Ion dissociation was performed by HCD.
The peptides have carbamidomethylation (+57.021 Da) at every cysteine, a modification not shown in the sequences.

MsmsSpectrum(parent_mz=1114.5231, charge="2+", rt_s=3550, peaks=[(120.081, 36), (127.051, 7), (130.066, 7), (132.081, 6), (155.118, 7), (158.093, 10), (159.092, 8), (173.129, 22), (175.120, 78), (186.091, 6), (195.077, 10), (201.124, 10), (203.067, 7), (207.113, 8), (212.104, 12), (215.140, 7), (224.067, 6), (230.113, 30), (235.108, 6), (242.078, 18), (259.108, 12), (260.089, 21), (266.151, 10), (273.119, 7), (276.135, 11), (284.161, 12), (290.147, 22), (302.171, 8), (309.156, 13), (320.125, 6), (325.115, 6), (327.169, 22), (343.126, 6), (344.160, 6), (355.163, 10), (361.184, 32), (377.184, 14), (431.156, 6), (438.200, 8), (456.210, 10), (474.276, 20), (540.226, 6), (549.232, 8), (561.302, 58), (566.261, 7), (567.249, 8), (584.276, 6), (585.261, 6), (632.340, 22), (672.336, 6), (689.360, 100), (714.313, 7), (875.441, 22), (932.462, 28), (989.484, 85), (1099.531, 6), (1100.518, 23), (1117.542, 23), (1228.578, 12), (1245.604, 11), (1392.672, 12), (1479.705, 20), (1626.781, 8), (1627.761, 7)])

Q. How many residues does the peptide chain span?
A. It has 21 residues.

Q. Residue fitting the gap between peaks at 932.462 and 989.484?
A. Difference 57.022, in line with glycine (G) (residue mass 57.021).

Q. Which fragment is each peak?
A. imm(F) (120.081) | y(1)-NH3 (158.093) | imm(W) (159.092) | int(SI-CO) (173.129) | y(1) (175.120) | int(SI) (201.124) | int(DS) (203.067) | int(FS-CO) (207.113) | int(TQ-H2O) (212.104) | int(IT) (215.140) | int(TQ) (230.113) | int(FS) (235.108) | b(3)-H2O (242.078) | b(3) (260.089) | y(2)-NH3 (273.119) | int(QF) (276.135) | int(SIT-H2O) (284.161) | y(2) (290.147) | int(SIT) (302.171) | y(3)-NH3 (344.160) | b(4)-H2O (355.163) | y(3) (361.184) | int(TQF) (377.184) | b(5)-H2O (456.210) | y(5) (561.302) | b(6)-H2O (584.276) | y(6) (632.340) | y(7)-NH3 (672.336) | y(7) (689.360) | y(8) (875.441) | y(9) (932.462) | y(10) (989.484) | y(11)-H2O (1099.531) | y(11)-NH3 (1100.518) | y(11) (1117.542) | y(12)-NH3 (1228.578) | y(12) (1245.604) | y(13) (1392.672) | y(14) (1479.705) | y(15) (1626.781)

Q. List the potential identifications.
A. GDSITQFSFQQGGWGASLADR, probability 0.99